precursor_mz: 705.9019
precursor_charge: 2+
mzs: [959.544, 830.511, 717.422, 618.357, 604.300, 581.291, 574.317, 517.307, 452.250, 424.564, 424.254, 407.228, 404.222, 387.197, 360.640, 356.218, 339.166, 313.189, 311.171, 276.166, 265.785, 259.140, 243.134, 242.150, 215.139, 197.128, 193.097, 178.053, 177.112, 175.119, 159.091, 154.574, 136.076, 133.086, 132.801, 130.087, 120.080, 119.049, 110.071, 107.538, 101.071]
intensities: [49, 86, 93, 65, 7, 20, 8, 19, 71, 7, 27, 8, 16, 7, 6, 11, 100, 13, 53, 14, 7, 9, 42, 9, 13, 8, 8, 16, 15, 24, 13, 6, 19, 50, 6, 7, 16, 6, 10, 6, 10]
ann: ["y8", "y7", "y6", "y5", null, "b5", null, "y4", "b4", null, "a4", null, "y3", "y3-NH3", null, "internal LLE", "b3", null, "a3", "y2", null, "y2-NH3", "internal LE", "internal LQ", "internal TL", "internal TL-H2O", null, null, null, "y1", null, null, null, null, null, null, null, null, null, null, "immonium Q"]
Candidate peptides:
1. (-17.03)-QNLLEIVTLQTR (prob. 99%)
Molecular formula: C62H107N17O20
Theoretical neutral mass: 1409.7878 Da
Error: +1.0 ppm
Cleavages seen: 9 of 11
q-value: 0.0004
Source protein: Coiled-coil domain-containing protein 40 (Ccdc40, Q8BI79)
Residues: 1110-1121
Protein's organism: Mus musculus
Measured neutral mass: 1409.789 Da
Stretches of unproven order: Q1-L3

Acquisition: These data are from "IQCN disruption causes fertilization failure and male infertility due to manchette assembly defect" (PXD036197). Sample source (organism): Mus musculus. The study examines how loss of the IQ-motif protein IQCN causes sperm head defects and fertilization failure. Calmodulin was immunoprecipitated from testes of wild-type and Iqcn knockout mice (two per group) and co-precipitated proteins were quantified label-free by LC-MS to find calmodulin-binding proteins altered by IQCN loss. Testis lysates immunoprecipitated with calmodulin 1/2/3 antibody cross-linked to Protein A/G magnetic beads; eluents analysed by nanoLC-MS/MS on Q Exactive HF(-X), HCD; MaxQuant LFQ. Sample details: strain: C57BL/6J; material: testis; time: 8 weeks of age; extract: calmodulin immunoprecipitation eluate. Cleavage enzyme: trypsin. Source instrument: Q Exactive HF. Fragment m/z values are singly charged equivalents where a charge could be assigned, and as recorded otherwise.